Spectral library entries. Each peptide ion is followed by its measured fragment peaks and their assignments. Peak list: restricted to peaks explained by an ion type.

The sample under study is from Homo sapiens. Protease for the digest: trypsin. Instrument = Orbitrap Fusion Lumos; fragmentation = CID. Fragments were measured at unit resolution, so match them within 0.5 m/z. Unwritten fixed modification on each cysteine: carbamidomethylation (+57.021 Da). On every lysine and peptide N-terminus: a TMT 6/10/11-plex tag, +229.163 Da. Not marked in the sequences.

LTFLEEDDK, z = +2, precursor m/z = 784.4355
```
315.2 122 (a1)
343.2 314 (b1)
376.2 999 (y1)
377.2 260 (y1 13C)
444.3 198 (b2)
491.3 696 (y2)
492.3 282 (y2 13C)
563.4 77 (a3)
573.3 60 (b3-H2O)
591.4 276 (b3)
606.4 223 (y3)
607.3 108 (y3 13C)
704.5 214 (b4)
735.4 326 (y4)
775.9 474 (prec-H2O^2+)
833.5 264 (b5)
864.5 248 (y5)
962.6 118 (b6)
977.5 201 (y6)
1077.6 363 (b7)
1124.6 130 (y7)
1175.5 61 (b8-NH3)
1192.6 292 (b8)
1225.7 230 (y8)
```
Assignment confidence: confident

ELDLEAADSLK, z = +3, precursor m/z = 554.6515
```
376.3 999 (y1)
377.2 320 (y1 13C)
451.0 393 (b6^2+)
486.6 436 (b7^2+)
489.4 207 (y2)
576.4 91 (y3)
634.7 192 (b10-H2O^2+)
673.4 85 (y4-H2O)
691.4 80 (y4)
700.4 20 (b4)
744.4 30 (y5-H2O)
829.4 82 (b5)
900.5 40 (b6)
971.5 20 (b7)
```
Assignment confidence: confident

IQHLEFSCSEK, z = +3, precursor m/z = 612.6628
```
304.8 159 (b3^2+)
361.4 233 (b4^2+)
376.3 271 (y1)
420.3 36 (y5^2+)
425.9 999 (b5^2+)
471.3 124 (b2)
499.5 742 (b6^2+)
505.3 256 (y2)
506.3 108 (y2 13C)
543.1 395 (b7^2+)
558.5 36 (y7^2+)
580.4 103 (a3)
592.3 450 (y3)
593.3 195 (y3 13C)
607.0 173 (prec-H2O^3+)
608.3 36 (b3)
666.7 89 (b9^2+)
721.5 101 (b4)
731.2 237 (b10^2+)
752.4 247 (y4)
839.4 316 (y5)
850.4 114 (b5)
851.4 79 (b5 13C)
986.4 178 (y6)
1115.6 48 (y7)
```
Assignment confidence: confident

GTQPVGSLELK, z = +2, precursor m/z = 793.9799
```
359.2 265 (y1-NH3)
376.2 999 (y1)
388.2 111 (b2)
488.3 792 (a3)
516.3 493 (b3)
618.4 112 (y3)
694.4 132 (b5-H2O)
712.4 184 (b5)
875.6 219 (y6)
1071.6 395 (y8)
1098.6 158 (b9)
```
Assignment confidence: confident